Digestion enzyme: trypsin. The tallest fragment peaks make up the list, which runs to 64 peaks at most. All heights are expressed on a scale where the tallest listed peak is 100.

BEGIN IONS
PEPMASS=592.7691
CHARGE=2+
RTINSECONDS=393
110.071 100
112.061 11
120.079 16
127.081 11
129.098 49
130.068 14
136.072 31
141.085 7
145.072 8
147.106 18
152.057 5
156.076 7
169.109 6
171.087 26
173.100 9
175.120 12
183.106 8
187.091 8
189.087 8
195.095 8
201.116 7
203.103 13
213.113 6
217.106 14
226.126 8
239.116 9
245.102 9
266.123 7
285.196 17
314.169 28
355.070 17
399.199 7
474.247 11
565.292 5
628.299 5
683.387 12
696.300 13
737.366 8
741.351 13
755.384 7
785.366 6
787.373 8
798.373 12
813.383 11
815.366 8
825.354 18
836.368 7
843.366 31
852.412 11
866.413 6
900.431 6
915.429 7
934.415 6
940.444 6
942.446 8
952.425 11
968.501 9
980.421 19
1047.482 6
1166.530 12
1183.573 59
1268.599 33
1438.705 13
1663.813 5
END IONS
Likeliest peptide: HTEQAEFHVS
How sure: 75%
Precursor neutral mass: 1183.524 Da
Assigned peaks: imm. H 110.071; imm. F 120.079; b2 239.116; b6 696.300; b7-H2O 825.354; b7 843.366; b8 980.421; y9 1047.482